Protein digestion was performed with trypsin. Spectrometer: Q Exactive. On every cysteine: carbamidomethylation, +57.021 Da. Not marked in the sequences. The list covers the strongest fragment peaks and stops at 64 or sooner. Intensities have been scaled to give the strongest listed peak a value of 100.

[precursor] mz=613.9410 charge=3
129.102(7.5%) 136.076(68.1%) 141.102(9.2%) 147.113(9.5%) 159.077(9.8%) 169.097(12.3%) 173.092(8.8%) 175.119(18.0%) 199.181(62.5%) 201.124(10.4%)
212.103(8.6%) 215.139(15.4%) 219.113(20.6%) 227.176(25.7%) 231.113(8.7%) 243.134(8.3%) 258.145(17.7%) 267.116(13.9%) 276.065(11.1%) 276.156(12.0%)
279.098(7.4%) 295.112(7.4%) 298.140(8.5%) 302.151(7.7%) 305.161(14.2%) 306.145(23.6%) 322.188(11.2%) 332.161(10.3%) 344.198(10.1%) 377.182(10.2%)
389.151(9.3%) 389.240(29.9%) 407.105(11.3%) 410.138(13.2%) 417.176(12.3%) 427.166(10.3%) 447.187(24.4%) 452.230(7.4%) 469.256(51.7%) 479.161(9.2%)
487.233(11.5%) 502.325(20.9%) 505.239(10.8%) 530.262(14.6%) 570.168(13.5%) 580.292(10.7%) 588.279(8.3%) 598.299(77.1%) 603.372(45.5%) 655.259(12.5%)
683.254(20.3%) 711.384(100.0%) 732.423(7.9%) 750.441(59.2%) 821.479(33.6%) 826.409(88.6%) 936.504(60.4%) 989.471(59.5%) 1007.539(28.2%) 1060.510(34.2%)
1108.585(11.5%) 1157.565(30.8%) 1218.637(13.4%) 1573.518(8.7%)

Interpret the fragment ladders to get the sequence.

In neutral form, the 3+ precursor at m/z 613.9410 has a mass of 1838.801 Da.

y ladder as read from the C-terminus, with water plus a proton (19.018) as the base:
y1 175.119: +156.101 = R
y2 322.188: +147.069 = F
y3 469.256: +147.068 = F
y4 598.299: +129.043 = E
y5 711.384: +113.085 = L/I
y6 826.409: +115.025 = D
y7 989.471: +163.062 = Y
y8 1060.510: +71.039 = A
y9 1157.565: +97.055 = P
Last y ion to whole peptide (MH+): 682.24 = a gap, not read here

b series | from N-terminus | start H+ (1.007):
b2 295.112: +294.105 = possibly F + M(+15.99), or M + Y (order not shown)
b3 410.138: +115.026 = D
b4 570.168: +160.030 = C(+57.02)
b5 683.254: +113.086 = L/I

Sequence with mass gaps: {294.105}DCLPAYDLEFFR. L is written for L/I.

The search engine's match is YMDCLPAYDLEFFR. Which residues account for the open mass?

- YM: calculated 294.104, observed 294.105
Whole peptide: calculated 1838.801 Da, measured 1838.801.

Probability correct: 0.99
Peak labels: 136.08 is imm(Y) | 141.10 is internal-PA-CO | 169.10 is internal-PA | 175.12 is y1 | 215.14 is internal-LE-CO | 243.13 is internal-LE | 267.12 is a2 | 276.07 is internal-DC | 279.10 is internal-YD | 295.11 is b2 | 305.16 is y2-NH3 | 322.19 is y2 | 332.16 is internal-PAY | 389.15 is internal-DCL | 407.11 is internal-MDC | 410.14 is b3 | 447.19 is internal-PAYD | 452.23 is y3-NH3 | 469.26 is y3 | 570.17 is b4 | 580.29 is y4-H2O | 598.30 is y4 | 655.26 is a5 | 683.25 is b5 | 711.38 is y5 | 826.41 is y6 | 989.47 is y7 | 1060.51 is y8 | 1157.57 is y9
Probably co-isolated: IITGFAGATADAFTLLEK [z=3] - 147.11 is y1 | 227.18 is b2 | 276.16 is y2 | 389.24 is y3 | 502.33 is y4 | 603.37 is y5 | 750.44 is y6 | 821.48 is y7 | 936.50 is y8 | 1007.54 is y9 | 1108.59 is y10